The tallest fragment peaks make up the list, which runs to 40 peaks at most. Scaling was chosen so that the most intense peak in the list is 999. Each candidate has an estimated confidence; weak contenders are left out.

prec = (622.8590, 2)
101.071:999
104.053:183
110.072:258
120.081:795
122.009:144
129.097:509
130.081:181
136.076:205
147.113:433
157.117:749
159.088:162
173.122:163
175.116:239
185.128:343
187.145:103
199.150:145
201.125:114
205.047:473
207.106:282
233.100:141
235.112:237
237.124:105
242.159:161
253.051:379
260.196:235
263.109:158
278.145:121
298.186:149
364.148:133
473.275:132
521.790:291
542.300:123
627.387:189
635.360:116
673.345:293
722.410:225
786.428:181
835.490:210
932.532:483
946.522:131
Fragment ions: 101.071 imm Q | 104.053 imm M | 147.113 y1 | 185.128 b2 | 521.790 y9-H2O++ | 635.360 y5 | 932.532 y8
Interpretation: ALQPSILMLMK - 98%
Formula: C56H101N13O14S2
Mass error: +0.2 ppm
Backbone bonds with an ion: 4 of 10
Measured neutral mass: 1243.703 Da
Order not fixed by the main ion series: A1-L2, P4-I6, L7-M10

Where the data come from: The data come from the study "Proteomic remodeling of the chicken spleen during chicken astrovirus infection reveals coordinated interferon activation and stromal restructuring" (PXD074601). The analysed material came from Gallus gallus. Proteolysis was carried out with trypsin. Data acquired on Q Exactive.